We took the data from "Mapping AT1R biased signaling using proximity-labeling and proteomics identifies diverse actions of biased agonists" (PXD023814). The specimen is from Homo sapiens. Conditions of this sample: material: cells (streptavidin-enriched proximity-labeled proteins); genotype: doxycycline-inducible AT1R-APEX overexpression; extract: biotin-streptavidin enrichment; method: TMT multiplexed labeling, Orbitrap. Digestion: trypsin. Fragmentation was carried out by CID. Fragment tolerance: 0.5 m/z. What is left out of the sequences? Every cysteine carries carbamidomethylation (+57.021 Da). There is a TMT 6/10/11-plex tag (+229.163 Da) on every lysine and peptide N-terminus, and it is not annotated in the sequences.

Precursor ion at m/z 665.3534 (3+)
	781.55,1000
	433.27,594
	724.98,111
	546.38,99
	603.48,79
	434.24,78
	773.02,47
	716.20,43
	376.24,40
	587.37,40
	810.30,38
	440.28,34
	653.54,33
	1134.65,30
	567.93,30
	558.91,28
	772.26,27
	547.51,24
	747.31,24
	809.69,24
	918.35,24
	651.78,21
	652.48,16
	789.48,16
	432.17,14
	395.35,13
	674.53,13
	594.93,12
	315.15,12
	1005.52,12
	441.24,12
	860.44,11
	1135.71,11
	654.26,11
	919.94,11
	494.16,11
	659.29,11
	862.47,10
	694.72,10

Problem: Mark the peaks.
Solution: y1 376.24, y2 433.27, y2 isotope 434.24, b2 440.28, b2 isotope 441.24, y3 546.38, y3 isotope 547.51, b8-H2O++ 558.91, b8++ 567.93, b3 587.37, b9++ 603.48, b10-H2O++ 651.78, b11++ 724.98, b4 747.31, b12++ 781.55, b6 918.35, b7 1005.52, b8 1134.65, b8 isotope 1135.71

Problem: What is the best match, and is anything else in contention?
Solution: PLFCGNSEADQLGK
Est. probability: 0.99
Alternative assignments: none close